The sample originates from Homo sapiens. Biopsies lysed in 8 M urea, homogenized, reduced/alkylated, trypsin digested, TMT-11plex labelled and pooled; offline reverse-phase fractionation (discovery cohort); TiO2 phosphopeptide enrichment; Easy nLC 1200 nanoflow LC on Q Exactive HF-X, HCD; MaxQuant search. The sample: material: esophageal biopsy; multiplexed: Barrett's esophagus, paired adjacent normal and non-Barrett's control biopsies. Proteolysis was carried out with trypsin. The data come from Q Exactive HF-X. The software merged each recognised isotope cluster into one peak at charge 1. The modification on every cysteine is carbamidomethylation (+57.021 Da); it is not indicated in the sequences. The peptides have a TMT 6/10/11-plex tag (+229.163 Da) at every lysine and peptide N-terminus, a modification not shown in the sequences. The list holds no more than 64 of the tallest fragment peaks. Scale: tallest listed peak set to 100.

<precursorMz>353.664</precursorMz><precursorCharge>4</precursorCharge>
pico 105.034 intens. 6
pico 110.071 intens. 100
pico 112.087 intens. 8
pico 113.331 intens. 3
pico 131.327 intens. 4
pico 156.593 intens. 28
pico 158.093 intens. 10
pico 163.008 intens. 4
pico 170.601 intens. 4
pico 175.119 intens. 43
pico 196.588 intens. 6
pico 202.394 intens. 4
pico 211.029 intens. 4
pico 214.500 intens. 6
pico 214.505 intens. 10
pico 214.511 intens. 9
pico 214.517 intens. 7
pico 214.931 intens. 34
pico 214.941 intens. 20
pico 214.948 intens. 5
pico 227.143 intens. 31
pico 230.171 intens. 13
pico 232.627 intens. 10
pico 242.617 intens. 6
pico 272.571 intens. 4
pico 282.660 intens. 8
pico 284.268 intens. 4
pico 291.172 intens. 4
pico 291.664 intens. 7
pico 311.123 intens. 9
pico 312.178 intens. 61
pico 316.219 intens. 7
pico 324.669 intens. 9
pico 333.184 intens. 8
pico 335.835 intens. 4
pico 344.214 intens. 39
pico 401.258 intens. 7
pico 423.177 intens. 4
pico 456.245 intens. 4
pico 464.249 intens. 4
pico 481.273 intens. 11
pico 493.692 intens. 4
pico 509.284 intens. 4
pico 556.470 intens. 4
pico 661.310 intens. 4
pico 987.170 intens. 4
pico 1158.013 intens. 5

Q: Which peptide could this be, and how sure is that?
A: NHM(ox)ENGGDHR
Confidence: very strong, 99%

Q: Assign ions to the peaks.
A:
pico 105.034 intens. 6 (?)
pico 110.071 intens. 100 (imm. H)
pico 112.087 intens. 8 (imm. R-NH3)
pico 113.331 intens. 3 (?)
pico 131.327 intens. 4 (?)
pico 156.593 intens. 28 (y2 2+)
pico 158.093 intens. 10 (y1-NH3)
pico 163.008 intens. 4 (?)
pico 170.601 intens. 4 (?)
pico 175.119 intens. 43 (y1)
pico 196.588 intens. 6 (?)
pico 202.394 intens. 4 (?)
pico 211.029 intens. 4 (?)
pico 214.500 intens. 6 (?)
pico 214.505 intens. 10 (?)
pico 214.511 intens. 9 (?)
pico 214.517 intens. 7 (?)
pico 214.931 intens. 34 (?)
pico 214.941 intens. 20 (?)
pico 214.948 intens. 5 (?)
pico 227.143 intens. 31 (?)
pico 230.171 intens. 13 (intact tag)
pico 232.627 intens. 10 (b2-NH3 2+)
pico 242.617 intens. 6 (y4 2+)
pico 272.571 intens. 4 (?)
pico 282.660 intens. 8 (?)
pico 284.268 intens. 4 (?)
pico 291.172 intens. 4 (?)
pico 291.664 intens. 7 (?)
pico 311.123 intens. 9 (?)
pico 312.178 intens. 61 (y2)
pico 316.219 intens. 7 (a1)
pico 324.669 intens. 9 (?)
pico 333.184 intens. 8 (?)
pico 335.835 intens. 4 (?)
pico 344.214 intens. 39 (b1)
pico 401.258 intens. 7 (?)
pico 423.177 intens. 4 (?)
pico 456.245 intens. 4 (?)
pico 464.249 intens. 4 (b2-NH3)
pico 481.273 intens. 11 (b2)
pico 493.692 intens. 4 (?)
pico 509.284 intens. 4 (?)
pico 556.470 intens. 4 (?)
pico 661.310 intens. 4 (?)
pico 987.170 intens. 4 (?)
pico 1158.013 intens. 5 (?)

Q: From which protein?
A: Tripartite motif-containing protein 29 (TRIM29, Q14134), residues 440 to 449.

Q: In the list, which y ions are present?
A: y1, y2 and y4.

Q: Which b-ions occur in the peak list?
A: b1 and b2.